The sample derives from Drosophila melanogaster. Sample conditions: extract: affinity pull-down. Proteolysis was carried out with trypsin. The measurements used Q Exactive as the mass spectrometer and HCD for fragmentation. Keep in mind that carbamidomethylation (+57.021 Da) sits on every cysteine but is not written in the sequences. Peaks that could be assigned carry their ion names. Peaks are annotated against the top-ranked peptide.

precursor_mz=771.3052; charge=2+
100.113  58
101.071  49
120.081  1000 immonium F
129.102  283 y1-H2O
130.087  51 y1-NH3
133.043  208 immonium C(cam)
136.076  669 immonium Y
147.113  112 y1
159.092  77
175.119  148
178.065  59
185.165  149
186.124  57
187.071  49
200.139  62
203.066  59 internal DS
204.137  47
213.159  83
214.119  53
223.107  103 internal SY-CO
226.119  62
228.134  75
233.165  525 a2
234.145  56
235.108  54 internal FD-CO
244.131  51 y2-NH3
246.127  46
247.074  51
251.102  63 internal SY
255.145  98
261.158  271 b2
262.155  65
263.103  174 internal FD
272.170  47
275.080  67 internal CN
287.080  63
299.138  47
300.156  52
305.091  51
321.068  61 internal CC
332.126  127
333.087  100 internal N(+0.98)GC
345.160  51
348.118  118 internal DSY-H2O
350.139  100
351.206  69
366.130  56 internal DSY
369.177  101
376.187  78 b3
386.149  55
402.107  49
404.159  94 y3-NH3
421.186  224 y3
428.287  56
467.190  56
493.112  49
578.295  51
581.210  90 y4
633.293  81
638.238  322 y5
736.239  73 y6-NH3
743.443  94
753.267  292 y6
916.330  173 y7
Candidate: IFDSYYN(+0.98)GCCNK
P(correct): 0.99
Close rivals: none
Mods: deamidation on N7
Molecular formula: C66H92N16O23S2
Precursor mass error: -0.3 ppm
Matched intensity: 68%
Bonds covered: 8 of 11